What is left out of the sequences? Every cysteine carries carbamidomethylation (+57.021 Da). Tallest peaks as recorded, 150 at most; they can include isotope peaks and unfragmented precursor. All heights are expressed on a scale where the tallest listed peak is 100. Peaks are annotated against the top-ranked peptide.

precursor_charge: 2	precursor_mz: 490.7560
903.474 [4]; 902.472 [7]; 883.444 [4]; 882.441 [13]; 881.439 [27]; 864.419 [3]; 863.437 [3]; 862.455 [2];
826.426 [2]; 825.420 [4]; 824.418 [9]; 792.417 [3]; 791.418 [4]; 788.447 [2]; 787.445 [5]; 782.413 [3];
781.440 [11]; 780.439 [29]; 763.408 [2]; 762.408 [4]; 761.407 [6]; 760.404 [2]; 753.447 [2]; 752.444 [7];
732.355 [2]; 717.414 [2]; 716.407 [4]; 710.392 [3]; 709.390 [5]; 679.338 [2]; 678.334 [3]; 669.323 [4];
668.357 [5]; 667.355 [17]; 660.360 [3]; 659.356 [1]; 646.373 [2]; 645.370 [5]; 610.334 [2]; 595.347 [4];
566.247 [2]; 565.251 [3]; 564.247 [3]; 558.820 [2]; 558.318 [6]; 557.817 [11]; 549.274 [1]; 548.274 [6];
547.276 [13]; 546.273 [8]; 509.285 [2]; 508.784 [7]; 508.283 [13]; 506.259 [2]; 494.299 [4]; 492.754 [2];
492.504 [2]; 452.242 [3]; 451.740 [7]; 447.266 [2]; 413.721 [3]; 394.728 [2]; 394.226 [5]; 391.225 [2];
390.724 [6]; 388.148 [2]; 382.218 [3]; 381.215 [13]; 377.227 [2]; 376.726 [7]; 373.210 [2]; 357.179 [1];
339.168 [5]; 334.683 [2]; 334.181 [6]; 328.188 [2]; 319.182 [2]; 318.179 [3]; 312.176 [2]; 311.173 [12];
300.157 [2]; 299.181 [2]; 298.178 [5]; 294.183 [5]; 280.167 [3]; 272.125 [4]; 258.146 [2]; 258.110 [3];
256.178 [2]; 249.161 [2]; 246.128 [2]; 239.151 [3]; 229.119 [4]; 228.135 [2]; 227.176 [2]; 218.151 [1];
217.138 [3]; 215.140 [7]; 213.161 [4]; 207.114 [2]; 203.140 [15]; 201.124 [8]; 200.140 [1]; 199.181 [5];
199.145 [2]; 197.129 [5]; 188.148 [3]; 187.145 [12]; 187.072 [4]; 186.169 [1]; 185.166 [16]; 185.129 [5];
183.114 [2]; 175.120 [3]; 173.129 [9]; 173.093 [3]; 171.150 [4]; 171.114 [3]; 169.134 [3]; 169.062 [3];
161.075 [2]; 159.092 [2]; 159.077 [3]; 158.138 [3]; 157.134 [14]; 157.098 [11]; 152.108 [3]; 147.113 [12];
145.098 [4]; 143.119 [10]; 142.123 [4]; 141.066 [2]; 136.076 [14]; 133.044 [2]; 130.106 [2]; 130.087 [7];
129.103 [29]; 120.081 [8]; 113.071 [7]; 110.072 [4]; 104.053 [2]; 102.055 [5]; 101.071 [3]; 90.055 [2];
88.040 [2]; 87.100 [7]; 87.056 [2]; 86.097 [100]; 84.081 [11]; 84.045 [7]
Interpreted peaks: 147.113 y1; 294.183 y2; 381.215 y3; 494.299 y4; 595.347 y5; 298.178 y5(2+); 709.390 y6; 824.418 y7; 881.439 y8; 157.098 b2; 272.125 b3; 130.087 y1-NH3; 863.437 y8-H2O; 864.419 y8-NH3; 669.323 b7-H2O; 129.103 a2; 388.148 internal GDNT; 84.081 Imm-K-NH3; 86.097 Imm-L/I; 87.056 Imm-N; 88.040 Imm-D; 120.081 Imm-F; 87.100 Imm-L/I 13C; 130.106 a2 13C; 382.218 y3 13C; 710.392 y6 13C; 825.420 y7 13C; 826.426 y7 13C2; 882.441 y8 13C; 883.444 y8 13C2
Leading candidate: VGDNTISFK
Match probability: 99%
PTMs: none | Formula: C43H69N11O15 | Mass error: -0.0 ppm | Explained intensity: 36% | Stretches of unproven order: none

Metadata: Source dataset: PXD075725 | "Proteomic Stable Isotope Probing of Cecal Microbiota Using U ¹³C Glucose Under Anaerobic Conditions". Experimental condition: organism: mouse cecal microbiota; treatment: 100% U-13C glucose labelling; medium: deoxygenated M9 medium with 0.3 g/L sodium thioglycolate; setting: anaerobic incubation. The protease here was trypsin. Instrument used: Orbitrap Fusion Lumos. Fragmentation used: HCD.